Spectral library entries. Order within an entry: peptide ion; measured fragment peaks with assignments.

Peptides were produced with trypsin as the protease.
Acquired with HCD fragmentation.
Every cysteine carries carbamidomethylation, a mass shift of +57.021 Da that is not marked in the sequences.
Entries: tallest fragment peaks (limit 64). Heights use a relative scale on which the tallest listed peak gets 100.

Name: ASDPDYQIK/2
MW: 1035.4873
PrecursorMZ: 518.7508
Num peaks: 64
101.071 15 immonium Q
102.055 12
110.072 43
120.081 15
129.066 13
129.102 35 y1-18
130.086 22 y1-17
131.081 24 a2
136.076 30 immonium Y
138.055 68
141.065 23 b2-18
147.113 45 y1
155.081 18
158.092 18
159.077 16 b2
169.133 19
173.092 14
175.119 75
185.092 13
197.129 26
202.053 22
209.103 13
210.025 11
213.087 13
219.080 35
233.132 26
238.156 11
256.092 21 b3-18
266.151 13
271.176 25
276.164 15 y4^2
283.176 61
284.158 33
288.203 18
299.062 42
302.118 30
308.171 14
311.171 21
326.173 24
382.202 53 y6^2
389.251 27
391.195 12
401.188 21
474.261 14
486.278 18
487.263 82
495.755 15
500.284 59
501.274 28
504.209 13 internal PDYQ
539.256 20
551.319 20 y4
626.288 93
650.336 13
651.340 18
666.349 23 y5
704.392 39
707.344 12
725.358 100
763.399 71 y6
774.416 14
775.422 22
817.473 35
878.419 16 y7
Posterior probability: 99%

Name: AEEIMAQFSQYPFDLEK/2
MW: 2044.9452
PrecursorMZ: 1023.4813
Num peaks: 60
101.071 9 immonium Q
104.053 5 immonium M
108.976 5
120.081 11 immonium F
129.102 5 y1-18
130.086 5 y1-17
136.075 6 immonium Y
147.113 10 y1
173.092 16 a2
197.129 6
201.087 47 b2
203.085 5 internal MA
215.139 10 internal EI-28
217.137 5 internal IM-28
242.649 6
243.133 6 internal EI
245.130 11 internal IM
248.056 5
303.308 14
303.344 5
330.129 72 b3
331.137 8
356.163 6
357.158 7
360.156 13 internal PFD
368.147 6
385.207 5
389.236 9 y3
400.179 6
415.218 13 a4
443.212 22 b4
444.222 7
461.175 6
473.241 8 internal PFDL
498.248 6
504.271 12 y4
522.231 13
532.203 6
533.241 6
537.796 5
556.245 7 b5-18
574.256 16 b5
602.281 11 internal PFDLE
617.294 6 a6
645.293 6 b6
730.373 7 y6-18
748.385 100 y6
765.347 6
911.450 50 y7
912.426 7
1039.501 8 y8
1126.543 49 y9
1260.064 9
1267.620 8
1273.609 51 y10
1384.629 15 y11-17
1401.671 13 y11
1472.714 33 y12
1473.693 13
1603.707 17
Posterior probability: 99%